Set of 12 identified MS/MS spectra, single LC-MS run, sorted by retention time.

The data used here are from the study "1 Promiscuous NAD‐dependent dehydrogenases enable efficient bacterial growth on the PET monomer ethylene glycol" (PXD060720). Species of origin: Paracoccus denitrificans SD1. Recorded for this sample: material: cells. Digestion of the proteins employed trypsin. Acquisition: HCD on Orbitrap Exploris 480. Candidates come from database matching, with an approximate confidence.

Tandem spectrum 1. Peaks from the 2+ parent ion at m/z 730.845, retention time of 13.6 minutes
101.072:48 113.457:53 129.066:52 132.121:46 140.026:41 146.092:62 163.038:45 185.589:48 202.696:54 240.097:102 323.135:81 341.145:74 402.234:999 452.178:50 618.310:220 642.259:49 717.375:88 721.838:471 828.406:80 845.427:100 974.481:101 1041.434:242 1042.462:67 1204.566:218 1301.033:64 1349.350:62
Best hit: QQTEEQVTDPSAK
Estimated probability: 0.99
Calculated monoisotopic mass: 1459.6791 Da; Backbone bonds with an ion: 6 of 12
Annotation:
  101.072 a1
  240.097 b2-NH3
  341.145 b3-NH3
  402.234 y4
  618.310 y6
  717.375 y7
  721.838 p-H2O(2+)
  828.406 y8-NH3
  845.427 y8
  974.481 y9
  1041.434 b9-H2O
  1204.566 y11

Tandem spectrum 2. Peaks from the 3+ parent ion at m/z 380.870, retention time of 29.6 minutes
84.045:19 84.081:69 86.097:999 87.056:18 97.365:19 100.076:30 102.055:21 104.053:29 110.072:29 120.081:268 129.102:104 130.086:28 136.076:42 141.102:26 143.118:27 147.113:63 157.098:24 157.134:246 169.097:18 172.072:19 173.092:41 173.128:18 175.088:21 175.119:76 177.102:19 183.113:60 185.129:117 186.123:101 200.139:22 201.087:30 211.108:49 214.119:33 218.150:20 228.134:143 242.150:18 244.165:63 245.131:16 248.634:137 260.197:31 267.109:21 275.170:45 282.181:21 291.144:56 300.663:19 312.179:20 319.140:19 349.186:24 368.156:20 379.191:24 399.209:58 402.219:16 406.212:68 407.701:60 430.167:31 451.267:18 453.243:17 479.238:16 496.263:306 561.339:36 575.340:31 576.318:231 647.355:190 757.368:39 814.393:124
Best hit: LNVGGGFPSHR
Estimated probability: 0.99
Calculated monoisotopic mass: 1139.5836 Da; Backbone bonds with an ion: 7 of 10
Annotation:
  86.097 immonium L/I
  87.056 immonium N
  110.072 immonium H
  120.081 immonium F
  129.102 int VG-CO
  157.098 int VG
  172.072 int GGG
  175.119 y1
  186.123 int NV-CO
  200.139 a2
  211.108 b2-NH3
  214.119 int NV
  228.134 b2
  245.131 int FP
  248.634 y4(2+)
  312.179 y2
  319.140 int GGGF
  379.191 y7(2+)
  399.209 y3
  407.701 y8(2+)
  479.238 y4-NH3
  496.263 y4
  757.368 y7
  814.393 y8

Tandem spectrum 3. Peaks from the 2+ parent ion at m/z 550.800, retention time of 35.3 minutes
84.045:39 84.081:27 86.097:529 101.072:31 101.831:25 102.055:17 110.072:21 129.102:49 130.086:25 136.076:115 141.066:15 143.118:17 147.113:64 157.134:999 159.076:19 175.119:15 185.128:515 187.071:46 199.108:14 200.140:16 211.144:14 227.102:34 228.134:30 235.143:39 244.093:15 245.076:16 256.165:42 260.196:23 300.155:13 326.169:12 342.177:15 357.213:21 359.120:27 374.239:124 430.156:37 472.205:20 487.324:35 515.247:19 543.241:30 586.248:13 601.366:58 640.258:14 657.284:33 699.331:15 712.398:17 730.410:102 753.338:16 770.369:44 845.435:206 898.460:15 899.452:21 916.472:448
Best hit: ALADENINIK
Estimated probability: 0.99
Calculated monoisotopic mass: 1099.5873 Da; Backbone bonds with an ion: 8 of 9
Annotation:
  84.045 immonium E-H2O
  84.081 immonium K-NH3
  86.097 immonium L/I
  102.055 immonium E
  129.102 y1-H2O
  130.086 y1-NH3
  147.113 y1
  157.134 a2
  159.076 int AD-CO
  185.128 b2
  187.071 int AD
  200.140 int NI-CO
  228.134 int NI
  244.093 int EN
  245.076 int DE
  256.165 b3
  260.196 y2
  300.155 int LAD
  342.177 int NIN
  357.213 y3-NH3
  359.120 int DEN
  374.239 y3
  430.156 int ADEN
  472.205 int DENI
  487.324 y4
  601.366 y5
  712.398 y6-H2O
  730.410 y6
  845.435 y7
  898.460 y8-H2O
  899.452 y8-NH3
  916.472 y8

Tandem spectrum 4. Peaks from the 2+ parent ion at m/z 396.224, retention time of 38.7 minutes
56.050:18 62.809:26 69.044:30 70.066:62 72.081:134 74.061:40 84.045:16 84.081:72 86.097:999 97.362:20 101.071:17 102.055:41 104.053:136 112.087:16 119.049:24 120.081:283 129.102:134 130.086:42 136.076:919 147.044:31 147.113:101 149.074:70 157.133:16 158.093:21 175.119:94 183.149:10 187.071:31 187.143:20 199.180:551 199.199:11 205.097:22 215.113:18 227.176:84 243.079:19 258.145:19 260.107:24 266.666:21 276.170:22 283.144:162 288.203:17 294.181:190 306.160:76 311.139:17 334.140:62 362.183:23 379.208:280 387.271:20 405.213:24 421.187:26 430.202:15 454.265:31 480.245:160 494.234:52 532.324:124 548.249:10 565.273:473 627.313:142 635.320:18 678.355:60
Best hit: LIADFGR
Estimated probability: 0.99
Calculated monoisotopic mass: 790.4337 Da; Backbone bonds with an ion: 5 of 6
Annotation:
  86.097 immonium L/I
  112.087 immonium R-NH3
  120.081 immonium F
  158.093 y1-NH3
  175.119 y1
  187.071 int AD
  199.180 a2
  205.097 int FG
  215.113 y2-NH3
  227.176 b2
  334.140 int ADF
  362.183 y3-NH3
  379.208 y3
  494.234 y4
  548.249 y5-NH3
  565.273 y5
  678.355 y6

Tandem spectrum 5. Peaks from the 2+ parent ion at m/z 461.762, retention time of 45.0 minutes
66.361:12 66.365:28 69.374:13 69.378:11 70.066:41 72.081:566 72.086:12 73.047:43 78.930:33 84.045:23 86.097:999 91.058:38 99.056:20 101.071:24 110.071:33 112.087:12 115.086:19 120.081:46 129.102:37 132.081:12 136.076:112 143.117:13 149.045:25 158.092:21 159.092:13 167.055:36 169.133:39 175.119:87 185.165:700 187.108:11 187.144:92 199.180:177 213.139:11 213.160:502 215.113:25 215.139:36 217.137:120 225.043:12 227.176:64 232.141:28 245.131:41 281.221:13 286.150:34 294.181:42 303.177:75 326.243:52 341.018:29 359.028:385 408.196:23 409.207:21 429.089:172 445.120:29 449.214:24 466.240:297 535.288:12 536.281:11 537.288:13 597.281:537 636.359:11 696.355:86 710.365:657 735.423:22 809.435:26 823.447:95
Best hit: VLIMYAGR
Estimated probability: 0.99
Calculated monoisotopic mass: 921.5106 Da; Backbone bonds with an ion: 7 of 7
Annotation:
  72.081 immonium V
  86.097 immonium L/I
  112.087 immonium R-NH3
  136.076 immonium Y
  158.092 y1-NH3
  175.119 y1
  185.165 a2
  199.180 int LI-CO
  213.160 b2
  215.113 y2-NH3
  217.137 int IM-CO
  227.176 int LI
  232.141 y2
  245.131 int IM
  286.150 y3-NH3
  303.177 y3
  326.243 b3
  408.196 int IMY
  449.214 y4-NH3
  466.240 y4
  597.281 y5
  710.365 y6
  823.447 y7

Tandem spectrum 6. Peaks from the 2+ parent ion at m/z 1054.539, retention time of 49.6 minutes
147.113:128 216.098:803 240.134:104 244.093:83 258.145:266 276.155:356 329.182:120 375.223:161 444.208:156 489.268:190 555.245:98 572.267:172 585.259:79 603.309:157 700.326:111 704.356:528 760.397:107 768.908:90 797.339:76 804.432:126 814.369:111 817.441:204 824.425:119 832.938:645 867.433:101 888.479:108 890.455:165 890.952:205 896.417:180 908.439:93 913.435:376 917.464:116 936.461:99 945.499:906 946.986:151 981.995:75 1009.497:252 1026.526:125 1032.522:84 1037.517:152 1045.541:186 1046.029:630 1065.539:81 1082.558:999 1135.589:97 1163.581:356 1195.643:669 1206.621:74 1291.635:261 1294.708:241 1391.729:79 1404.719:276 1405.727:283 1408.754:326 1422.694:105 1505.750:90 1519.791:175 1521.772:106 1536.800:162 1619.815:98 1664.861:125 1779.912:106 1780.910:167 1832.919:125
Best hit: TNIDGAQNVIHGAITNNVEK
Estimated probability: 0.99
Calculated monoisotopic mass: 2107.0658 Da; Backbone bonds with an ion: 18 of 19
Annotation:
  147.113 y1
  216.098 b2
  244.093 int DGA
  258.145 y2-H2O
  276.155 y2
  329.182 b3
  375.223 y3
  444.208 b4
  489.268 y4
  555.245 b6-NH3
  572.267 b6
  603.309 y5
  700.326 b7
  704.356 y6
  760.397 y14-NH3(2+)
  768.908 y14(2+)
  797.339 b8-NH3
  804.432 y15(2+)
  814.369 b8
  817.441 y7
  824.425 y16-NH3(2+)
  832.938 y16(2+)
  867.433 b17(2+)
  888.479 y8
  890.455 y17(2+)
  890.952 y17(2+) isotope
  896.417 b9-NH3
  913.435 b9
  945.499 y9
  946.986 y18(2+)
  1009.497 b10-NH3
  1026.526 b10
  1045.541 p-H2O(2+)
  1046.029 p-NH3(2+)
  1065.539 y10-NH3
  1082.558 y10
  1135.589 a11
  1163.581 b11
  1195.643 y11
  1291.635 b13
  1294.708 y12
  1391.729 y13-NH3
  1404.719 b14
  1405.727 b14 isotope
  1408.754 y13
  1519.791 y14-NH3
  1536.800 y14
  1619.815 b16
  1664.861 y16
  1779.912 y17
  1780.910 y17 isotope
  1832.919 b18

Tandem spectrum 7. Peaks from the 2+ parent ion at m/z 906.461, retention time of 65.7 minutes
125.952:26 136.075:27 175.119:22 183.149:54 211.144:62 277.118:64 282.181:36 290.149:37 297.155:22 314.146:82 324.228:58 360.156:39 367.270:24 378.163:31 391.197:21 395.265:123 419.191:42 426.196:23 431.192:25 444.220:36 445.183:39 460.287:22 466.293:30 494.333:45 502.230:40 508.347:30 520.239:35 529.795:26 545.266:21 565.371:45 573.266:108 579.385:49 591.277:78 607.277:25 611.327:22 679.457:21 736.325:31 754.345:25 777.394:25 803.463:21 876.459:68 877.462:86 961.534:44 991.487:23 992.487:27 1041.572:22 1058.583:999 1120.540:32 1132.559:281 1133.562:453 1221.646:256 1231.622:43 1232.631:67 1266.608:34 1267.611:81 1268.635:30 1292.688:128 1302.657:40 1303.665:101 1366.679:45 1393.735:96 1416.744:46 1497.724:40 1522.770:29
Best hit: AAFETAYPGTTLEVVSR
Estimated probability: 0.99
Calculated monoisotopic mass: 1810.9101 Da; Backbone bonds with an ion: 9 of 16
Annotation:
  136.075 immonium Y
  175.119 y1
  277.118 int FE
  290.149 b3
  360.156 int FET-H2O
  378.163 int FET
  391.197 a4
  419.191 b4
  460.287 y4
  502.230 b5-H2O
  520.239 b5
  529.795 y10(2+)
  573.266 b6-H2O
  591.277 b6
  611.327 y11(2+)
  736.325 b7-H2O
  754.345 b7
  803.463 y7
  961.534 y9
  1058.583 y10
  1221.646 y11
  1292.688 y12
  1393.735 y13
  1522.770 y14

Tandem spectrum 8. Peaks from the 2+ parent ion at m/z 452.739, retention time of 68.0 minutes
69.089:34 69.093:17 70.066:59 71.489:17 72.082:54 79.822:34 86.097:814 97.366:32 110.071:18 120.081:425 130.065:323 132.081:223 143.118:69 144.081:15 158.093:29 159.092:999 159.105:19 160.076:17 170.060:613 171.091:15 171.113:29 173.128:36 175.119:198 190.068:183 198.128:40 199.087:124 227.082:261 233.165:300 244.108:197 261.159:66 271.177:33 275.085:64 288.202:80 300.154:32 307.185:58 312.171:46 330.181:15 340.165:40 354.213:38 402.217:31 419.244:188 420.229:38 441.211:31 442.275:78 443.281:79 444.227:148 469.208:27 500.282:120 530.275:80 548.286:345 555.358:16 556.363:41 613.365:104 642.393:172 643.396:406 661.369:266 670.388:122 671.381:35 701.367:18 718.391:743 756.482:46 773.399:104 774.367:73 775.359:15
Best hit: WGIEMLR
Estimated probability: 0.99
Calculated monoisotopic mass: 903.4637 Da; Backbone bonds with an ion: 6 of 6
Annotation:
  86.097 immonium L/I
  143.118 int GI-CO
  158.093 y1-NH3
  159.092 immonium W
  171.113 int GI
  175.119 y1
  244.108 b2
  271.177 y2-NH3
  288.202 y2
  300.154 int GIE
  402.217 y3-NH3
  419.244 y3
  444.227 p-NH3(2+)
  530.275 y4-H2O
  548.286 y4
  661.369 y5
  701.367 y6-NH3
  718.391 y6

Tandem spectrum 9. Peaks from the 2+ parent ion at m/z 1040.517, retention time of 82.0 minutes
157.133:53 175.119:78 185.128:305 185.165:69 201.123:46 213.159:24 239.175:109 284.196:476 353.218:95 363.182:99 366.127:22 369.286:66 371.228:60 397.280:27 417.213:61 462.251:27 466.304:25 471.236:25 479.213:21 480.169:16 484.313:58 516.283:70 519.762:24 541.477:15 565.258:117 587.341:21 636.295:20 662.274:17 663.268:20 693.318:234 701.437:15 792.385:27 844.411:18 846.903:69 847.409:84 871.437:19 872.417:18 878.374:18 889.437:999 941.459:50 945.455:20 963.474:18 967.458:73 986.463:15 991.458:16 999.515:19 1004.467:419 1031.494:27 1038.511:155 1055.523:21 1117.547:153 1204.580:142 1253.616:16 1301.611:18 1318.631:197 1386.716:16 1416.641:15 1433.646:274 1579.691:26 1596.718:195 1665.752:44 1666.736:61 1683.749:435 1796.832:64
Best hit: IAVISYDNSIDPVGACVGMR
Estimated probability: 0.90
Annotation:
  157.133 a2
  175.119 y1
  185.128 b2
  185.165 int VI-CO
  201.123 int IS
  213.159 int VI
  284.196 b3
  363.182 y3
  366.127 int SYD
  369.286 a4
  371.228 int AVIS
  397.280 b4
  462.251 y4
  466.304 b5-H2O
  479.213 int ISYD
  480.169 int SYDN
  484.313 b5
  565.258 y5
  636.295 y6
  693.318 y7
  792.385 y8
  872.417 y9-NH3
  889.437 y9
  945.455 b9-H2O
  963.474 b9
  986.463 y10-H2O
  1004.467 y10
  1117.547 y11
  1204.580 y12
  1301.611 y13-NH3
  1318.631 y13
  1433.646 y14
  1579.691 y15-NH3
  1596.718 y15
  1665.752 y16-H2O
  1666.736 y16-NH3
  1683.749 y16
  1796.832 y17

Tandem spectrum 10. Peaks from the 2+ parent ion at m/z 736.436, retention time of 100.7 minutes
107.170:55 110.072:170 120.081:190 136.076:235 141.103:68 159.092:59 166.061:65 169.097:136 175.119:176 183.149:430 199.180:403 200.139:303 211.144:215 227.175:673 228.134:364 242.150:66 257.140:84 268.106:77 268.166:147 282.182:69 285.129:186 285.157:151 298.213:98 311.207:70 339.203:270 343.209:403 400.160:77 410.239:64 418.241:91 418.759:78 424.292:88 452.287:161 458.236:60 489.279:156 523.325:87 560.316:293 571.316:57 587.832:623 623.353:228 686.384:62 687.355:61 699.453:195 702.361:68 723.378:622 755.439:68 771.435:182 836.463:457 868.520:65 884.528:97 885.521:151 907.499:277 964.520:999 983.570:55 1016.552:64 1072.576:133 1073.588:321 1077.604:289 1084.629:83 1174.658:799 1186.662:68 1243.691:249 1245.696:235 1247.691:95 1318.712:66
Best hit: LLAPLGALYAAATAR
Estimated probability: 0.99
Calculated monoisotopic mass: 1470.8558 Da; Backbone bonds with an ion: 11 of 14
Annotation:
  136.076 immonium Y
  141.103 int AP-CO
  169.097 int AP
  175.119 y1
  183.149 int PL-CO
  199.180 a2
  211.144 int PL
  227.175 b2
  242.150 int LGA
  268.166 int PLG
  282.182 int LAP
  298.213 b3
  339.203 int APLG
  418.241 y4
  452.287 int PLGAL
  489.279 y5
  560.316 y6
  587.832 y12(2+)
  623.353 y13(2+)
  723.378 y7
  836.463 y8
  907.499 y9
  964.520 y10
  1077.604 y11
  1174.658 y12
  1245.696 y13
Probably mixed in: NLGLGMISILDPAR, 2+, precursor 735.41. Ions: b2 228.134, b3 285.157, y3 343.209, y4 458.236, y5 571.316, y7 771.435, y10 1072.576

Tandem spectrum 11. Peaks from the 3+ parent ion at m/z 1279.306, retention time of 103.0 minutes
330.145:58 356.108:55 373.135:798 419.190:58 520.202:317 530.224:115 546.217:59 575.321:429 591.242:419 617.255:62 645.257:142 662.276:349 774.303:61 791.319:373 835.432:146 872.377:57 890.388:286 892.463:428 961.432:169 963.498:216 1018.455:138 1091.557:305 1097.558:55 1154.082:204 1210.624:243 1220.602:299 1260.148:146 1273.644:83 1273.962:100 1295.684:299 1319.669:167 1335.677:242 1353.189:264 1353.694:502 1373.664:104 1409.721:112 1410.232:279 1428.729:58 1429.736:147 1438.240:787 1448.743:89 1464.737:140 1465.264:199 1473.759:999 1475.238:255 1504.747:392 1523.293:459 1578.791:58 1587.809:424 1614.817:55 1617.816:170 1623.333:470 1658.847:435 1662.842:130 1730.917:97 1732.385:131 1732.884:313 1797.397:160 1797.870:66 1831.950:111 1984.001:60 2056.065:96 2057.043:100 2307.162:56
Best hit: DQEFAAEVAGIDAVIGGHSHTLLGQVEGAAGPYPTMVK
Estimated probability: 0.99
Calculated monoisotopic mass: 3834.8887 Da; Backbone bonds with an ion: 25 of 37
Annotation:
  330.145 int PTM
  356.108 b3-NH3
  373.135 b3
  419.190 int EFAA
  520.202 b4
  575.321 y5
  591.242 b5
  645.257 b6-NH3
  662.276 b6
  774.303 b7-NH3
  791.319 b7
  835.432 y7
  872.377 b8-H2O
  890.388 b8
  892.463 y8
  961.432 b9
  963.498 y9
  1018.455 b10
  1091.557 y11
  1154.082 y23(2+)
  1210.624 y24(2+)
  1220.602 y12
  1260.148 y25(2+)
  1273.644 p-NH3(3+)
  1295.684 y26(2+)
  1319.669 y13
  1353.189 y27(2+)
  1353.694 y27(2+) isotope
  1409.721 y28(2+)
  1410.232 y28(2+) isotope
  1429.736 y14-H2O
  1438.240 y29(2+)
  1464.737 y30-H2O(2+)
  1465.264 y30-NH3(2+)
  1473.759 y30(2+)
  1504.747 y15
  1523.293 y31(2+)
  1578.791 y32-H2O(2+)
  1587.809 y32(2+)
  1614.817 y33-NH3(2+)
  1617.816 y16
  1623.333 y33(2+)
  1658.847 y34(2+)
  1730.917 y17
  1732.385 y35(2+)
  1732.884 y35(2+) isotope
  1831.950 y18
  2056.065 y20
  2307.162 y23

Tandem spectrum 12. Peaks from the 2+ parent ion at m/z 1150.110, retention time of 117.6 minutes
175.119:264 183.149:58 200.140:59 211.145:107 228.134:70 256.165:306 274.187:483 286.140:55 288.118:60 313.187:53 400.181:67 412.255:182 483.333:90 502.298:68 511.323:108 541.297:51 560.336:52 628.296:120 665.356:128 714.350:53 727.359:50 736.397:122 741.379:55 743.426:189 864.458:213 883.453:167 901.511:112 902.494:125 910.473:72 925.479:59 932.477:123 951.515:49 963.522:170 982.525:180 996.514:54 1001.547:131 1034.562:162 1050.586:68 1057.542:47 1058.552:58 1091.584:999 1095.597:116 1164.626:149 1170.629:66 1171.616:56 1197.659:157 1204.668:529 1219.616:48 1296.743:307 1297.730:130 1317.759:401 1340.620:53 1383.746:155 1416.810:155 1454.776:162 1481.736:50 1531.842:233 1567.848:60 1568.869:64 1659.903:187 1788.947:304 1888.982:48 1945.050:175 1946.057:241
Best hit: TEGMLSLLAWFVAHPSGELIK
Estimated probability: 0.90
Calculated monoisotopic mass: 2298.2082 Da; Backbone bonds with an ion: 8 of 20
Annotation:
  288.118 b3
  714.350 b7-H2O
  743.426 y7
  951.515 y9
  1050.586 y10
  1197.659 y11
  1383.746 y12
  1454.776 y13
  1567.848 y14